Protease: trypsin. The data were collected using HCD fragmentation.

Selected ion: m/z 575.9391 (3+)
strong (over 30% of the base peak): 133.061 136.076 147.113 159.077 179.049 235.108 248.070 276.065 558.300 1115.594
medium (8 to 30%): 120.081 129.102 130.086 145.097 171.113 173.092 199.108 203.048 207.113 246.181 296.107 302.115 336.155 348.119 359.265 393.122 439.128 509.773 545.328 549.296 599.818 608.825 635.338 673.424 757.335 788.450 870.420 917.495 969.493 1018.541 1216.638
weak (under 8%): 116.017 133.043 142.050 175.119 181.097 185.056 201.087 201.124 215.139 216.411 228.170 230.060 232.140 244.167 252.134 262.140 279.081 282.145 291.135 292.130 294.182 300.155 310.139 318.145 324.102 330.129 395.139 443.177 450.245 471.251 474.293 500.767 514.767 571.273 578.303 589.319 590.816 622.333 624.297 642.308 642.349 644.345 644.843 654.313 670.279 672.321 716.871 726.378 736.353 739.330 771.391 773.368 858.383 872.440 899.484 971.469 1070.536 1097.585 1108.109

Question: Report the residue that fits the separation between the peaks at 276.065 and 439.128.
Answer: Delta = 163.063; match: tyrosine (Y) (residue mass 163.063).

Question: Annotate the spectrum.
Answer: 129.102 [y1-18], 130.086 [y1-17], 133.043 [Imm-C(cam)], 136.076 [Imm-Y], 145.097 [int. AT-28], 147.113 [y1], 171.113 [int. TP-28], 173.092 [int. AT], 181.097 [int. TP-18], 199.108 [int. TP], 207.113 [int. YA-28], 228.170 [y2-18], 235.108 [int. YA], 246.181 [y2], 248.070 [a2], 276.065 [b2], 282.145 [int. TPT-18], 296.107 [int. C(cam)Y-28], 300.155 [int. TPT], 318.145 [int. YAT-18], 324.102 [int. C(cam)Y], 336.155 [int. YAT], 359.265 [y3], 395.139 [int. C(cam)YA], 439.128 [b3], 443.177 [int. PTED], 450.245 [y8-18(2+)], 474.293 [y4], 500.767 [y9-18(2+)], 509.773 [y9(2+)], 545.328 [y5], 549.296 [y10-18(2+)], 558.300 [y10(2+)], 571.273 [int. PTEDK], 599.818 [y11-18(2+)], 608.825 [y11(2+)], 635.338 [y12-18(2+)], 642.308 [int. PTEDKA], 644.345 [y12(2+)], 644.843 [y12(2+) isotope], 673.424 [y6], 716.871 [y13-18(2+)], 788.450 [y7], 899.484 [y8-18], 917.495 [y8], 1018.541 [y9], 1097.585 [y10-18], 1115.594 [y10], 1216.638 [y11]

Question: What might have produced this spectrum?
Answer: N(deam)C(cam)YATPTEDKADLVK (prob. 99%)

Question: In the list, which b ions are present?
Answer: b2 and b3.

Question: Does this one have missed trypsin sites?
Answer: 1 found, after K10.

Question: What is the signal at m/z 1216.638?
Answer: Identity of m/z 1216.638: y11 - the last 11 residues (TPTEDKADLVK), charge 1+.

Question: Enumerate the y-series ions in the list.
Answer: y1, y2, y3, y4, y5, y6, y7, y8, y9, y10, y11 and y12.